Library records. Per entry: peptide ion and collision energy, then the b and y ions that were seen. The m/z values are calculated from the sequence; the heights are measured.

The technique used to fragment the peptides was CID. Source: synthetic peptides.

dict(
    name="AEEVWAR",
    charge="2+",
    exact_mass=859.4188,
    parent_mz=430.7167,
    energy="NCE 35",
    productMz=[175.119,201.087,246.156,330.130,330.677,395.198,531.304,615.277,660.346,686.314],
    abundance=[15,56,14,25,4,9,36,7,100,4],
    assignment=["y1","b2","y2","b3","y5(2+)","y6(2+)","y4","b5","y5","b6"]
)

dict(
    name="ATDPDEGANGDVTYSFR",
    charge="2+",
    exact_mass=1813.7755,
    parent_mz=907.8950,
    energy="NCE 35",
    productMz=[322.187,409.219,500.199,572.283,629.241,658.299,673.330,686.263,757.300,764.339,772.399,821.853,871.343,872.376,887.426,944.447,1043.391,1058.490,1129.527,1142.460,1186.549,1243.507,1315.591,1406.571,1430.618,1493.603,1527.671,1640.671],
    abundance=[2,10,3,10,9,1,23,3,12,100,9,26,7,3,3,17,4,22,6,10,25,4,9,7,1,2,3,2],
    assignment=["y2","y3","b5","y4","b6","y12(2+)","y5","b7","b8","y14(2+)","y6","y15(2+)","b9","y16(2+)","y7","y8","b11","y9","y10","b12","y11","b13","y12","b14","y13","b15","y14","b16"]
)

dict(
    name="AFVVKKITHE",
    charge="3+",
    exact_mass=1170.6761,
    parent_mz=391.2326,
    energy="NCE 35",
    productMz=[148.060,219.113,250.129,285.119,314.177,318.181,378.224,417.250,427.758,444.289,477.293,499.251,512.819,550.827,627.346,755.441],
    abundance=[2,8,2,1,2,3,5,1,14,3,100,5,7,13,2,2],
    assignment=["y1","b2","y4(2+)","y2","y5(2+)","b3","y6(2+)","b4","y7(2+)","b8(2+)","y8(2+)","y4","b9(2+)","y9(2+)","y5","y6"]
)

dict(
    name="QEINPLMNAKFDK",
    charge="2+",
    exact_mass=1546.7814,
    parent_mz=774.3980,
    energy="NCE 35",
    productMz=[409.208,532.284,537.303,589.305,608.340,643.832,645.847,701.345,710.369,722.383,853.424,1063.560,1177.603,1290.688],
    abundance=[20,20,10,20,20,10,40,30,30,30,30,100,30,20],
    assignment=["y3","y9(2+)","y4","y10(2+)","y5","b11(2+)","y11(2+)","b12(2+)","y12(2+)","y6","y7","y9","y10","y11"]
)

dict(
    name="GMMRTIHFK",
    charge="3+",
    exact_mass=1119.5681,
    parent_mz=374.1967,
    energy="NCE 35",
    productMz=[189.069,216.124,294.181,345.675,401.240,414.204,431.240,466.760,532.281,577.258,690.343],
    abundance=[4,2,3,1,4,4,7,100,4,1,1],
    assignment=["b2","y3(2+)","y2","b6(2+)","y6(2+)","b7(2+)","y3","y7(2+)","y8(2+)","b5","b6"]
)

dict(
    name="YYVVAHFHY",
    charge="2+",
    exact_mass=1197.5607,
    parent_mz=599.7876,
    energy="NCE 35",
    productMz=[182.081,302.137,319.140,327.134,337.656,387.190,426.202,436.724,440.721,466.208,509.251,518.256,525.271,603.267,674.305,733.367,773.373,872.441,880.435,1017.494,1035.505],
    abundance=[6,3,16,79,3,5,46,42,1,20,88,49,9,1,73,18,97,100,8,12,7],
    assignment=["y1","y4(2+)","y2","b2","y5(2+)","y6(2+)","b3","y7(2+)","b7(2+)","y3","b8(2+)","y8(2+)","b4","y4","y5","b6","y6","y7","b7","b8","y8"]
)

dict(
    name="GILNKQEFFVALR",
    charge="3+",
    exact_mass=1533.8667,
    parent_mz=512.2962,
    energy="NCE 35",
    productMz=[171.113,175.119,229.658,284.197,288.203,303.192,327.700,359.240,376.726,392.222,398.240,441.248,458.309,465.756,505.277,526.335,539.290,569.324,588.824,605.377,624.343,626.346,654.393,680.885,682.888,752.445,783.436,930.504,1077.573],
    abundance=[5,2,4,3,14,20,1,49,12,10,3,3,57,41,2,2,54,5,47,47,24,28,3,7,100,9,10,14,4],
    assignment=["b2","y1","y4(2+)","b3","y2","y5(2+)","b6(2+)","y3","y6(2+)","b7(2+)","b4","y7(2+)","y4","b8(2+)","y8(2+)","b5","b9(2+)","y9(2+)","b10(2+)","y5","b11(2+)","y10(2+)","b6","b12(2+)","y11(2+)","y6","b7","b8","b9"]
)

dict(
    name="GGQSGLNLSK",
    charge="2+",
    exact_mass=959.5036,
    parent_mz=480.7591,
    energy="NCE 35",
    productMz=[147.113,234.145,243.109,330.141,347.229,359.708,387.162,423.738,452.248,461.272,500.246,574.356,614.289,631.377,718.409,727.373,814.405],
    abundance=[5,26,20,30,15,2,11,52,3,38,13,26,7,66,100,23,15],
    assignment=["y1","y2","b3","b4","y3","y7(2+)","b5","y8(2+)","y9(2+)","y4","b6","y5","b7","y6","y7","b8","b9"]
)